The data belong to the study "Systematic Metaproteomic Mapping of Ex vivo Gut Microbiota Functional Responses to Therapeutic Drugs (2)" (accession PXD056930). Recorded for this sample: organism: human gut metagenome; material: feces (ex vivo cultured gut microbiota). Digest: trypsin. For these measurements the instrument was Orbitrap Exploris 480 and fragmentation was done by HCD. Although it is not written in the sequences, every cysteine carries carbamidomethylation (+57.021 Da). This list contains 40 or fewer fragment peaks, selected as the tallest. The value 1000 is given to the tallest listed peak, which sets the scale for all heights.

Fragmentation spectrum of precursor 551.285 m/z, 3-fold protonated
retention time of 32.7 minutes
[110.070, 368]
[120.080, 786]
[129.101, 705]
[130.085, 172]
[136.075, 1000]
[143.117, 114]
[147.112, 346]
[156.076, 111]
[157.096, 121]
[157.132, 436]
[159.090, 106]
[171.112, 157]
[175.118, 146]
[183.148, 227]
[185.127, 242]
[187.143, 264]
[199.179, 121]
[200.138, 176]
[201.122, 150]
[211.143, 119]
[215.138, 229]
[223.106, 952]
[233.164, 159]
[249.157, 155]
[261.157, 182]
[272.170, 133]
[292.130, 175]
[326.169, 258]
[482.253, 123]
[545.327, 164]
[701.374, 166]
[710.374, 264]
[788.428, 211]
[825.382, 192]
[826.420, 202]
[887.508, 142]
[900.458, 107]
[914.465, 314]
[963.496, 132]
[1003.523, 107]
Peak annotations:
ion	m/z
H immonium	110.070
y1-H2O	129.101
y1-NH3	130.085
Y immonium	136.075
y1	147.112
a2	223.106
int PLD	326.169
y8++	482.253
y12++	701.374
b7	826.420
y8	963.496
Call: SYPLDIHSVQDHLK (high)
Modified residues: none
Matched intensity: 43%
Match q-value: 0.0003
Neutral mass: 1650.833 Da
Stretches of unproven order: S1-Y2, P3-I6, S8-L13